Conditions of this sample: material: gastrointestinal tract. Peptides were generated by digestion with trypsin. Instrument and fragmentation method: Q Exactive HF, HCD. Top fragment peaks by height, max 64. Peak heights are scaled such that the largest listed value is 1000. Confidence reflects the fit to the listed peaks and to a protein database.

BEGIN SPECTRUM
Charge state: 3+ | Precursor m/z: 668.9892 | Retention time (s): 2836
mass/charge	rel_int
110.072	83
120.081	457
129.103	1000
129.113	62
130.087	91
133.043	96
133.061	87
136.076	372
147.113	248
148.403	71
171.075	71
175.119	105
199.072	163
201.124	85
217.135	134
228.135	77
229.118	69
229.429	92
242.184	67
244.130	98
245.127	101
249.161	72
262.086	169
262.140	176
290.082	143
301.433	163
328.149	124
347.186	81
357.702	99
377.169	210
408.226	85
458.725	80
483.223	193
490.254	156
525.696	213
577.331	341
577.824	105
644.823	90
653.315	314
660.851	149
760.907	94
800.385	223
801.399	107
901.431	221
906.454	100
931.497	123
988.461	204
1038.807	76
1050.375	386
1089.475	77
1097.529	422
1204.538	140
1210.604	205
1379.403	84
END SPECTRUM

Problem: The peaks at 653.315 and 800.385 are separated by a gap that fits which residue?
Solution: The interval measures 147.070 and matches phenylalanine (F), residue mass 147.068.

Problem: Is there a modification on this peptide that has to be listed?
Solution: No.

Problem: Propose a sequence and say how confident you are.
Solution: PFKPETTSESTFYIDDK
Estimated probability: 99%

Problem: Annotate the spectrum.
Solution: 147.113: y1, 262.140: y2, 377.169: y3, 490.254: y4, 653.315: y5, 800.385: y6, 901.431: y7, 988.461: y8, 1204.538: y10, 245.127: b2, 129.103: y1-H2O, 130.087: y1-NH3, 244.130: y2-H2O, 217.135: a2, 328.149: int. PET, 120.081: imm(F), 136.076: imm(Y)

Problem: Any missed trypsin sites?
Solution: None were missed.

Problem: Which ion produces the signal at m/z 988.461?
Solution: Ion: y8. m/z: 988.461. Corresponds to the last 8 residues (STFYIDDK), charge 1+.